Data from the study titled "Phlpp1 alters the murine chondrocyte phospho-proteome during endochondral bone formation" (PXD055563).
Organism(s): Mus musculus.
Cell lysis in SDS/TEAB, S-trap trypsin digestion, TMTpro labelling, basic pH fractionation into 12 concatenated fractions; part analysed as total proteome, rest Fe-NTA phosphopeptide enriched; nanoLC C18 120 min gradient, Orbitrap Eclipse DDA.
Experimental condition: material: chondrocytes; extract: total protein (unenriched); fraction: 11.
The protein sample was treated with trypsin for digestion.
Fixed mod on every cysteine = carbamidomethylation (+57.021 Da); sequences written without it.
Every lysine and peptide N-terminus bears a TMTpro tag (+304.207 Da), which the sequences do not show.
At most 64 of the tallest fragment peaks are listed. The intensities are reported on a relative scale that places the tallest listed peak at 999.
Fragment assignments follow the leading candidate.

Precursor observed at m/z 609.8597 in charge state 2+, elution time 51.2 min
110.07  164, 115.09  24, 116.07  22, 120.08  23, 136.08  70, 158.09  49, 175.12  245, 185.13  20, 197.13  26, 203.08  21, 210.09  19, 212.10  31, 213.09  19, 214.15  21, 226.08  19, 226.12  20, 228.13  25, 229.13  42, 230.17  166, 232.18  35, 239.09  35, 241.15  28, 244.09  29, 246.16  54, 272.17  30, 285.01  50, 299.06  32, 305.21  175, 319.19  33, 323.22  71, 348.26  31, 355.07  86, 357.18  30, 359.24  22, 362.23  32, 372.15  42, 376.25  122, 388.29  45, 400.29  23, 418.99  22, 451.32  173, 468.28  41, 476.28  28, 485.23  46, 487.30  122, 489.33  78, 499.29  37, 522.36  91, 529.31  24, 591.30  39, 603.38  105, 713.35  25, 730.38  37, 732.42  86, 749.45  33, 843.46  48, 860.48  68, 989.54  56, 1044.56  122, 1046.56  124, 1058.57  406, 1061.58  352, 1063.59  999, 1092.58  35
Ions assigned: 175.12 y1 +R | 246.16 y2 +A | 359.24 y3 +I | 487.30 y4 +Q | 730.38 y6 +NE | 843.46 y7 +L | 376.25 b1 +A | 489.33 b2 +L | 603.38 b3 +N | 732.42 b4 +E | 860.48 b5 +Q | 158.09 y1-17 | 229.13 y2-17 | 713.35 y6-17 | 348.26 a1 | 357.18 internal LNE | 372.15 internal NEQ | 485.23 internal LNEQ | 305.21 tag ion
Proposed peptide: ALNEQIAR
Confidence in the match: confident
Also possible: none in contention
Modifications: only the fixed ones; Formula: C46[13C]7H92N14[15N]2O16; Calculated mass: 1217.7053 Da; Mass error: -0.4 ppm; Cleavages seen: 7 of 7; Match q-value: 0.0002; Species: Mus musculus; Order taken from the database: none